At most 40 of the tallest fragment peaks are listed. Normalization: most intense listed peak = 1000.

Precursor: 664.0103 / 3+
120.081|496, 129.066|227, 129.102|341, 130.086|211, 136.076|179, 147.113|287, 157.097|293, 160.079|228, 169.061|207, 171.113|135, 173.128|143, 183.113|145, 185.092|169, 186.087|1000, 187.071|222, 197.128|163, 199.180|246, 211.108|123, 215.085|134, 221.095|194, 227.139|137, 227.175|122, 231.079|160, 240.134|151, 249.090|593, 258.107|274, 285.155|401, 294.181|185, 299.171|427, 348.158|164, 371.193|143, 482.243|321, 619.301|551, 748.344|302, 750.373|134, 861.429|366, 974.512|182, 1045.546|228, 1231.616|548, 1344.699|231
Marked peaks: {"imm. F": 120.081, "y1-H2O": 129.102, "y1-NH3": 130.086, "y1": 147.113, "int. VG": 157.097, "int. GE-H2O": 169.061, "int. IG": 171.113, "b2-CH4SO": 185.092, "int. GQ": 186.087, "int. GE": 187.071, "int. II-CO": 199.180, "a2": 221.095, "int. II": 227.175, "b2-H2O": 231.079, "b2": 249.090, "int. GEA": 258.107, "int. VGQ": 285.155, "y2": 294.181, "int. GQI": 299.171, "b3": 348.158, "int. IGEA": 371.193, "y4": 482.243, "y5": 619.301, "y6": 748.344, "y7": 861.429, "y8": 974.512, "y9": 1045.546, "y11": 1231.616, "y12": 1344.699}
Leading candidate: M(+15.99)TVGQIIGEALLEHGMFK
Confidence: 99%
Modified residues: oxidation on M1; Elemental formula: C88H144N22O26S2; Bonds covered: 12 of 17; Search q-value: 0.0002; Protein match: Oligopeptide/dipeptide ABC transporter, ATP-binding protein (TDE_1067, Q73NT5); Protein positions: 166-183; Protein's organism: Treponema denticola; Precursor neutral mass: 1989.009 Da; Residues whose order the peaks leave open: M1-T2, G4-I6, G8-E9, G15-M16

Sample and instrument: Species: Treponema denticola ATCC 35405. Conditions of this sample: strain: ATCC 35405. Proteolysis was carried out with trypsin. Tandem mass spectra were obtained on Q Exactive.